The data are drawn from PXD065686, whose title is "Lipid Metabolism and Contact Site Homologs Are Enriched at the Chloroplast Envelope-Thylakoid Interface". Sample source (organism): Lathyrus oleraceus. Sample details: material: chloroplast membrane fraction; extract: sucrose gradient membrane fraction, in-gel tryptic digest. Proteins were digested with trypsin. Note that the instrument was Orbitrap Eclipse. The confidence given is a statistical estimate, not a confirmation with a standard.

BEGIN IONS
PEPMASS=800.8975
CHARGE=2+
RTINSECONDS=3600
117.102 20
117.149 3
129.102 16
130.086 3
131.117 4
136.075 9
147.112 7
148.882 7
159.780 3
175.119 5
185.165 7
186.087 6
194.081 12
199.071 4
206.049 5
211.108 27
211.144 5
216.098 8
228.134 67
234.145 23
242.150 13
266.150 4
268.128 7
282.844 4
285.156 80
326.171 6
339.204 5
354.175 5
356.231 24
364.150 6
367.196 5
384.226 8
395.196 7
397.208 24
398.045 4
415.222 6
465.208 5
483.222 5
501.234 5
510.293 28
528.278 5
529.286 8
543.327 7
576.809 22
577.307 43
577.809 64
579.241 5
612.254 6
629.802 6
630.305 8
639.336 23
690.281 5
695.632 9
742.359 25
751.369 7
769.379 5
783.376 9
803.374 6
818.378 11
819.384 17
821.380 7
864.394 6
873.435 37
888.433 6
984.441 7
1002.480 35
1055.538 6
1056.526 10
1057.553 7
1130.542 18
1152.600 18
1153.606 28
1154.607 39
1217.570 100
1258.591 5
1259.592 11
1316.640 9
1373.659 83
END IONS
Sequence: VQGVSQEAYELYSK
Assignment confidence: secure
Could also be: none
PTMs: none; Molecular formula: C71H109N17O25; Matched intensity: 56%; Bonds covered: 12 of 13; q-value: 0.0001; Neutral mass: 1599.780 Da
Identified fragments: 129.10 y1-H2O, 130.09 y1-NH3, 136.08 imm Y, 147.11 y1, 186.09 QG internal, 211.11 b2-NH3, 216.10 SQ internal, 228.13 b2, 234.15 y2, 268.13 b3-NH3, 285.16 b3, 356.23 a4, 364.15 EAY internal, 367.20 b4-NH3, 384.23 b4, 397.21 y3, 510.29 y4, 639.34 y5, 742.36 y13-H2O^2, 751.37 y13^2, 873.44 y7, 1002.48 y8, 1130.54 y9, 1217.57 y10, 1316.64 y11, 1373.66 y12